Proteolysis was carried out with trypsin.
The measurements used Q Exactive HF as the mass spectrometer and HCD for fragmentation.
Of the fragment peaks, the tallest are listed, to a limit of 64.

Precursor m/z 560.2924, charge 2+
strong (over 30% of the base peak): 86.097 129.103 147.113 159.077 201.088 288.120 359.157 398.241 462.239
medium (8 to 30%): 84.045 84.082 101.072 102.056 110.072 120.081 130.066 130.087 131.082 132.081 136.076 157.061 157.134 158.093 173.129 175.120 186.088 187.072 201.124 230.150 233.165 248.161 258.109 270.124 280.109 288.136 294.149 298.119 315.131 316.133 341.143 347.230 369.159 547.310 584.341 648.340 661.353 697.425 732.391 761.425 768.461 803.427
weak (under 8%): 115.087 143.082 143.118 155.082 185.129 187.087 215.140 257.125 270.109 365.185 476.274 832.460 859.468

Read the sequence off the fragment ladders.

Precursor at m/z 560.2924 and 2+, hence neutral mass 1118.570 Da.

y series from the C-terminal end, starting value H2O + H+ (19.018):
y1 147.113: +128.095 = K
y2 294.149: +147.036 = M(+15.99)
y3 365.185: +71.036 = A
y4 462.239: +97.054 = P
y6 648.340: +186.101 = a gap (could be S + V, in either order)
y7 761.425: +113.085 = L/I
y8 832.460: +71.035 = A
Spacing between the final y ion and MH+: 287.12 = a gap (could be T + W, in either order)

Reading the b ions from the N-terminus, with a proton (1.007) as the start:
b2 159.077: +158.070 = a gap (could be A + S, or G + T, in either order)
b3 288.120: +129.043 = E
b4 359.157: +71.037 = A

Together the steps give (158.070 Da)EAL(186.101 Da)PAM[+15.9949]K, with each open stretch written as its mass. L stands for leucine or isoleucine, which have the same mass.

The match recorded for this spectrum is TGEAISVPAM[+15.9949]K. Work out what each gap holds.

- TG: calculated 158.069, observed 158.070
- SV: calculated 186.100, observed 186.101
Total: 1118.564 Da calculated, 1118.570 Da from the precursor.

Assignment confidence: 0.99
Interpreted peaks: {"y1": 147.11, "y2": 294.15, "y3": 365.19, "y4": 462.24, "y6": 648.34, "y7": 761.43, "y8": 832.46, "b2": 159.08, "b3": 288.12, "b4": 359.16, "y1-H2O": 129.10, "y1-NH3": 130.09, "y2-CH4SO": 230.15, "y4-CH4SO": 398.24, "y6-CH4SO": 584.34, "y7-CH4SO": 697.43, "y8-CH4SO": 768.46, "b3-H2O": 270.11, "b4-H2O": 341.14, "a2": 131.08, "int. GEA": 258.11, "int. PAM[+15.9949]": 316.13, "immonium E-H2O": 84.05, "immonium K-NH3": 84.08, "immonium L/I": 86.10, "immonium E": 102.06}